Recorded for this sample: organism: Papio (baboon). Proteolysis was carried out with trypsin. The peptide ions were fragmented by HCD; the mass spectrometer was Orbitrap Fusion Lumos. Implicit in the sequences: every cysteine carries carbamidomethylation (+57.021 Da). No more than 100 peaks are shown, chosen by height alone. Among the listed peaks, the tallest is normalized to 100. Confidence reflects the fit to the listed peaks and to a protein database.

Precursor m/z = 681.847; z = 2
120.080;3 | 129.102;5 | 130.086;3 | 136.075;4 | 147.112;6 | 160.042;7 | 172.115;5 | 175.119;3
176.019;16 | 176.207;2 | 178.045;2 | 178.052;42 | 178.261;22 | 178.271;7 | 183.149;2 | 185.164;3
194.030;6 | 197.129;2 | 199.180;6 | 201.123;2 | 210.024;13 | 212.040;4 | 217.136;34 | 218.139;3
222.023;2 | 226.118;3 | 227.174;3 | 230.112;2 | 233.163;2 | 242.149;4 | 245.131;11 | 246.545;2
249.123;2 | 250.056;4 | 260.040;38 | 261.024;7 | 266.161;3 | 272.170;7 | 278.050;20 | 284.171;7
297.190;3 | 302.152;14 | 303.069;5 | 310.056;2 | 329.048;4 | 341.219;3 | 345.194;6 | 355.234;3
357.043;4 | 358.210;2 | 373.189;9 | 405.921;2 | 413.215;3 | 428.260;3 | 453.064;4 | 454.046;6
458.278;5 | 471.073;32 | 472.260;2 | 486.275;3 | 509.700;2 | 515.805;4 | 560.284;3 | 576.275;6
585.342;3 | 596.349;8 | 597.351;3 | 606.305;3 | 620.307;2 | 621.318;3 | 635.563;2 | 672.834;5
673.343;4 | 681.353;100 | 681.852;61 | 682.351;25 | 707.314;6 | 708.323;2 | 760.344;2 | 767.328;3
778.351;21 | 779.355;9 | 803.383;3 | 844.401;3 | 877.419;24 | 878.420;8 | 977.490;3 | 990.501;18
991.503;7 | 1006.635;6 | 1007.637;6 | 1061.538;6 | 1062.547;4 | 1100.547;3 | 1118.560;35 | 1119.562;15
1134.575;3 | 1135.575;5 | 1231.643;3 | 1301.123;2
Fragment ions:
147.112,y1
284.171,y2
413.215,y3
576.275,y4
707.314,y5
778.351,y6
877.419,y7
990.501,y8
1061.538,y9
1118.560,y10
1231.643,y11
245.131,b2
302.152,b3
373.189,b4
486.275,b5
585.342,b6
129.102,y1-H2O
130.086,y1-NH3
266.161,y2-H2O
760.344,y6-H2O
1100.547,y10-H2O
217.136,a2
345.194,a4
458.278,a5
672.834,precursor-H2O²⁺
242.149,int(LGA)
341.219,int(GALV)
355.234,int(LGAL)
136.075,imm(Y)
218.139,a2 isotope
708.323,y5 isotope
779.355,y6 isotope
878.420,y7 isotope
991.503,y8 isotope
1062.547,y9 isotope
1119.562,y10 isotope
Putative peptide: MLGALVAMYEHK (secure, 99%)
PTMs: none
Formula: C61H99N15O16S2
Calculated mass: 1361.6836 Da
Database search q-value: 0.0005
Protein: Glucose-6-phosphate isomerase (GPI, A0A2I3NEH6)
Protein positions: 525-536
Observed mass: 1361.679 Da
Order taken from the database: none